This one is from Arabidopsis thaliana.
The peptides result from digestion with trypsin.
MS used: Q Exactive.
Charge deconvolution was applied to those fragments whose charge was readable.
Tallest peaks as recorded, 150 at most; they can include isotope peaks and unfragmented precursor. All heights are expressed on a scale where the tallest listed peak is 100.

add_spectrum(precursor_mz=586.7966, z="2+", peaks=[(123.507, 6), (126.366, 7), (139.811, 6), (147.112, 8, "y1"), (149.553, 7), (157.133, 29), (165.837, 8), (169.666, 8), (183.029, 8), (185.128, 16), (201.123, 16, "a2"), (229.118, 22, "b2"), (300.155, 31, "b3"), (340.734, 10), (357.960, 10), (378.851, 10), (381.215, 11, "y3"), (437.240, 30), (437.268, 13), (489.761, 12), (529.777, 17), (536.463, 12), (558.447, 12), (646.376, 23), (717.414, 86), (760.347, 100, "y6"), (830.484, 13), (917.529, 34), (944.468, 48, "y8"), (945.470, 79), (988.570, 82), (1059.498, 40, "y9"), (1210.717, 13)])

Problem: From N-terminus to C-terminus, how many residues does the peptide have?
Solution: 10 residues.

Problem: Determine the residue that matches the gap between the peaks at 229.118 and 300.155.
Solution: The interval measures 71.037 and matches alanine (A), residue mass 71.037.

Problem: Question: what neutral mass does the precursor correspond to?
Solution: 1171.579 Da = 2 × (m/z − 1.00728).

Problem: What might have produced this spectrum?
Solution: IDAISEYSFK [almost certain]

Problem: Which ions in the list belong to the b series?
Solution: b2 and b3.

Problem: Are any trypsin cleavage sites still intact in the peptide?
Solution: It has none.

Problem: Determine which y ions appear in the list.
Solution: y1, y3, y6, y8 and y9.